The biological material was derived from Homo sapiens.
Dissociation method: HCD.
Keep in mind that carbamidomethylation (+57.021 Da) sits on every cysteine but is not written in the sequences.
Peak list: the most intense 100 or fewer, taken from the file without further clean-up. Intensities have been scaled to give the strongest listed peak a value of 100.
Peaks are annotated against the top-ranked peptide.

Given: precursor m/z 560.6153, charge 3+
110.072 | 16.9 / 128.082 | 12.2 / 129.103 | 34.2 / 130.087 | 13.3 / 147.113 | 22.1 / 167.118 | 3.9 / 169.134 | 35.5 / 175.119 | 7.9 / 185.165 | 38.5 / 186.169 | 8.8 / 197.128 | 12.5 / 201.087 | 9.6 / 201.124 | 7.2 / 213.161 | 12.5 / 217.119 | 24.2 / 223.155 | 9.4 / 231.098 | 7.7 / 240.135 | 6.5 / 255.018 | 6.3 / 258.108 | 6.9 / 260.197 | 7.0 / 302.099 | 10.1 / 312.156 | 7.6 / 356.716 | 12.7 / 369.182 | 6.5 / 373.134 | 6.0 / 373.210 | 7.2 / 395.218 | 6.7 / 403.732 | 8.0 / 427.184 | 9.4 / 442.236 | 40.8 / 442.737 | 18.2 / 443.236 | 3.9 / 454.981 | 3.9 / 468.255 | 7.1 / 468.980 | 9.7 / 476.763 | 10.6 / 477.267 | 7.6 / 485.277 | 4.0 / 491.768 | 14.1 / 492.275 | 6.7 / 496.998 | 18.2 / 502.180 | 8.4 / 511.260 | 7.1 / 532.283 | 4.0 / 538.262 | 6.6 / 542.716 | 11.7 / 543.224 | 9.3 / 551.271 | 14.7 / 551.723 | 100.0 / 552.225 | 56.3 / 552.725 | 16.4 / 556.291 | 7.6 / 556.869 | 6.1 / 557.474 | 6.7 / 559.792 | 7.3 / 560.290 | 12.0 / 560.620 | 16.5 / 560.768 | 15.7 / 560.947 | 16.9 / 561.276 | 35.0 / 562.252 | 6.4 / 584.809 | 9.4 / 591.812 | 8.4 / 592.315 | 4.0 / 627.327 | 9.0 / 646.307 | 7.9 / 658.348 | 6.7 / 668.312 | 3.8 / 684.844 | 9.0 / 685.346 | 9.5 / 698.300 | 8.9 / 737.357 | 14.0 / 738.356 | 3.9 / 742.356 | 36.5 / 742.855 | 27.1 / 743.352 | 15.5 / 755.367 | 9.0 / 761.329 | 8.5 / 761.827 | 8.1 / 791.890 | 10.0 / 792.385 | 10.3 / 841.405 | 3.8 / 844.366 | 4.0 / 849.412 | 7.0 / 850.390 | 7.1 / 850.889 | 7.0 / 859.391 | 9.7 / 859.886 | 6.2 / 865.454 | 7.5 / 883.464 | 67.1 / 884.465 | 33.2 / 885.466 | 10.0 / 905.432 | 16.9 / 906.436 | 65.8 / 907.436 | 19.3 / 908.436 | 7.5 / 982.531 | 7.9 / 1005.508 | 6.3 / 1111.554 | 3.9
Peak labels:
| m/z | ion |
|---|---|
| 883.464 | y7 |
| 442.236 | y7^2 |
| 742.356 | y13^2 |
| 169.134 | a2 |
| 129.103 | y1-18 |
| 884.465 | y7 isotope |
| 742.855 | y13^2 isotope |
| 147.113 | y1 |
| 442.737 | y7^2 isotope |
| 743.352 | y13^2 2nd isotope |
| 491.768 | y8^2 |
| 737.357 | int. PQREPE |
| 130.087 | y1-17 |
| 197.128 | b2 |
| 792.385 | y14^2 isotope |
| 302.099 | int. DDA |
| 791.890 | y14^2 |
| 885.466 | y7 2nd isotope |
| 685.346 | y12^2 isotope |
| 427.184 | b4 |
| 684.844 | y12^2 |
| 627.327 | y11^2 |
| 698.300 | b7 |
| 591.812 | y10^2 |
| 982.531 | y8 |
| 312.156 | b3 |
| 556.291 | y9^2 |
| 865.454 | y7-18 |
| 373.210 | y3 |
| 511.260 | int. PQRE |
| 258.108 | int. DAA |
| 658.348 | y5 |
| 373.134 | int. DDAA |
| 592.315 | y10^2 isotope |
| 443.236 | y7^2 2nd isotope |
| 738.356 | int. PQREPE isotope |
First choice: PVDDAAEVPQREPEK
Confidence: confident
PTMs: none
Precursor error: +4.7 ppm
Explained intensity: 40%
Bonds covered: 11 of 14
Species: Homo sapiens
Precursor neutral mass: 1678.824 Da
Residues the ladder does not order: P9-Q10, R11-E12, P13-E14